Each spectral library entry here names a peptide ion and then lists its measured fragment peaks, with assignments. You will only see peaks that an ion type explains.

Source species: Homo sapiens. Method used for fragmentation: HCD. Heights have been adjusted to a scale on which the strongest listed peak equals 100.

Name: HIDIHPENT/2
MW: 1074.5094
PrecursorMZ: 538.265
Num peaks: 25
110.0723 100 immonium H
199.1091 28 PE-CO internal
216.0991 20 y2-H2O
217.0835 14 y2-NH3
223.1569 64 a2
227.1039 57 PE internal
234.1087 16 y2
235.1203 4 HP internal
244.0944 3 EN internal
251.1516 48 b2
338.1826 2 a3
341.1472 40 PEN internal
348.1686 47 b3-H2O
366.1793 62 b3
442.1960 13 y4-H2O
443.1818 11 y4-NH3
451.2696 16 a4
460.2061 44 y4
479.2641 44 b4
579.2560 6 y5-H2O
588.3280 41 a5
598.3069 2 b5-H2O
616.3227 51 b5
710.3516 3 y6
825.3793 8 y7
Match probability: 98%